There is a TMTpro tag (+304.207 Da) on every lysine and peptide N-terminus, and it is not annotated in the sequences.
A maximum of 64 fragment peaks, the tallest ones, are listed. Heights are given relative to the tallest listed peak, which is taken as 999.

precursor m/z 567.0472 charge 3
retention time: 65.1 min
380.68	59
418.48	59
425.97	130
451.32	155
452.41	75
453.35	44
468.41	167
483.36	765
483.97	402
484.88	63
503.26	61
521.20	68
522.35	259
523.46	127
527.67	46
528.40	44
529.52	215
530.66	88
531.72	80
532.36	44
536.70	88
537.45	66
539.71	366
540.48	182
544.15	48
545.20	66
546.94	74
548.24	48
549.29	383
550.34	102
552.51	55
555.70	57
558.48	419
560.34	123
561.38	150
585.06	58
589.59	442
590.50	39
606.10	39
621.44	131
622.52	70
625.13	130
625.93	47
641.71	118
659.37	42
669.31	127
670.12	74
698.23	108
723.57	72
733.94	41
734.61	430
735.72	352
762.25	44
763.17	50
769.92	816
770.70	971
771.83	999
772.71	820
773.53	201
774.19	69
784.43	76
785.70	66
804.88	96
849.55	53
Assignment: LKDIVAK (high, 98%)
Mods: only the fixed ones; Chemical formula: C60[13C]21H142N12[15N]6O19; Explained intensity: 26%; Bond coverage: 6 of 6; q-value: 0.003; Taxon: Drosophila melanogaster; Measured neutral mass: 1698.120 Da
Identified fragments: [(451.32, "y1"), (483.36, "b3^2"), (522.35, "y2"), (539.71, "b4^2"), (561.38, "precursor-H2O^3"), (589.59, "b5^2"), (621.44, "y3"), (622.52, "y3 isotope"), (625.13, "b6^2"), (641.71, "y6^2"), (734.61, "y4"), (849.55, "y5")]

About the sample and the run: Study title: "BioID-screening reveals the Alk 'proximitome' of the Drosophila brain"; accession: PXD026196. The biological material was derived from Drosophila melanogaster. Conditions of this sample: material: larval brain; extract: streptavidin pull-down of biotinylated proteins. Proteins were cut into peptides with trypsin. Fragmentation was carried out by CID, with Orbitrap Fusion Lumos as the instrument. Fragment m/z values are accurate only to about 0.5.